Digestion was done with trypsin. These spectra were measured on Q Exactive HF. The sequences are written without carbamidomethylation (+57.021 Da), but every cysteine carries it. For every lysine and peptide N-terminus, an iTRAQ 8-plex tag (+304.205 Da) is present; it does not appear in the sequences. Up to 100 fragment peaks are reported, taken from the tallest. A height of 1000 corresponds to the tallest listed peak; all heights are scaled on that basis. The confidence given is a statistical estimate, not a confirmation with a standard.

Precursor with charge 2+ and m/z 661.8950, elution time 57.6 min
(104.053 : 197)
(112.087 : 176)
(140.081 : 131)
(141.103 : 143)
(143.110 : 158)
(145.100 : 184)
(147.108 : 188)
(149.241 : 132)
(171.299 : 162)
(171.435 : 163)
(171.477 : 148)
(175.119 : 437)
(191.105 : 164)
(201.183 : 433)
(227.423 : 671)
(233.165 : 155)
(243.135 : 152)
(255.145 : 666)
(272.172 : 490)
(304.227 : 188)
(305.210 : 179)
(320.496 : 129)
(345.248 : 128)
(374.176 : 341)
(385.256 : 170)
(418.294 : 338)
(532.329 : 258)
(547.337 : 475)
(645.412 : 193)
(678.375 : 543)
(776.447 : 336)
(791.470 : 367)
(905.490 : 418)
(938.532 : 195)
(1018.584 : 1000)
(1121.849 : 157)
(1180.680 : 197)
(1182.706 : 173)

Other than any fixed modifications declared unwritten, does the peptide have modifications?
None.

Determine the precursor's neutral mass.
1321.775 Da = 2 × (m/z − 1.00728).

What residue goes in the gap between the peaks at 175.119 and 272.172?
For a gap of 97.053, the match is proline (P), with residue mass 97.053.

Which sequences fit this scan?
LEMIFIPR (near certain)

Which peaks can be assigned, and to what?
y1 175.119 | y2 272.172 | y3 385.256 | y4 532.329 | y5 645.412 | y6 776.447 | y7 905.490 | b1 418.294 | b2 547.337 | b3 678.375 | b4 791.470 | b5 938.532 | y2-17 255.145 | internal EMI 374.176 | imm. M 104.053 | imm. R-17 112.087 | tag ion 305.210